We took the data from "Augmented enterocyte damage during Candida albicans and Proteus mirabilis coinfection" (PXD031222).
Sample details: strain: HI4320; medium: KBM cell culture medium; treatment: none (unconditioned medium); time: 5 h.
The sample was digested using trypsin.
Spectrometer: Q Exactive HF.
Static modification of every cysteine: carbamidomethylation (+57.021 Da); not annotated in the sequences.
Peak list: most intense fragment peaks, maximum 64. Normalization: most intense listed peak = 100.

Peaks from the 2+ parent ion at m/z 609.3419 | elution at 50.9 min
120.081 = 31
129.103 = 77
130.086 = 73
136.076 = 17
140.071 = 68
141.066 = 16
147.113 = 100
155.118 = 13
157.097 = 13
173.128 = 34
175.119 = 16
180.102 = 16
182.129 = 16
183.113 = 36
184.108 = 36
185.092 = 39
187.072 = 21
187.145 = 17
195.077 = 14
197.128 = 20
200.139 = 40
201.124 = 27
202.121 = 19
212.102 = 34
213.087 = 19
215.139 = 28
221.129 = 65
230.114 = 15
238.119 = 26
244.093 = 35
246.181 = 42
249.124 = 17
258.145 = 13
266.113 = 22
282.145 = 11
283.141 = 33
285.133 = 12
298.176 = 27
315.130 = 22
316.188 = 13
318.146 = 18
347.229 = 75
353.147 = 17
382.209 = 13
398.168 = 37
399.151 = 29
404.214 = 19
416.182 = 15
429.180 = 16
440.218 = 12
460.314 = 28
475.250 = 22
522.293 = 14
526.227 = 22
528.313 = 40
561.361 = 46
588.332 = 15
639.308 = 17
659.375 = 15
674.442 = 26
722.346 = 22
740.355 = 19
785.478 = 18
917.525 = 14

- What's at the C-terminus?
  K = lysine.

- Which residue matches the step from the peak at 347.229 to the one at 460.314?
  The peaks are 113.085 apart, matching leucine or isoleucine (L/I) with residue mass 113.084.

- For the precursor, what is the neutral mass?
  M = (m/z − 1.00728) × 2 = 1216.669 Da.

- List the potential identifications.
  QTADQLTITVK
Match confidence: almost certain, 99%
Other candidates: none found

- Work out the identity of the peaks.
  - 147.113: y1
- 246.181: y2
- 347.229: y3
- 460.314: y4
- 561.361: y5
- 674.442: y6
- 917.525: y8
- 230.114: b2
- 416.182: b4
- 129.103: y1-H2O
- 130.086: y1-NH3
- 785.478: y7-NH3
- 212.102: b2-H2O
- 213.087: b2-NH3
- 283.141: b3-H2O
- 398.168: b4-H2O
- 399.151: b4-NH3
- 526.227: b5-H2O
- 639.308: b6-H2O
- 740.355: b7-H2O
- 202.121: a2
- 298.176: internal-TIT-H2O
- 315.130: internal-ADQ
- 316.188: internal-TIT
Probable second peptide in the scan: QVAM[Oxidation]LAIAGAEK (2+, m/z 609.33): y4 404.214, y5 475.250, y6 588.332, y7 659.375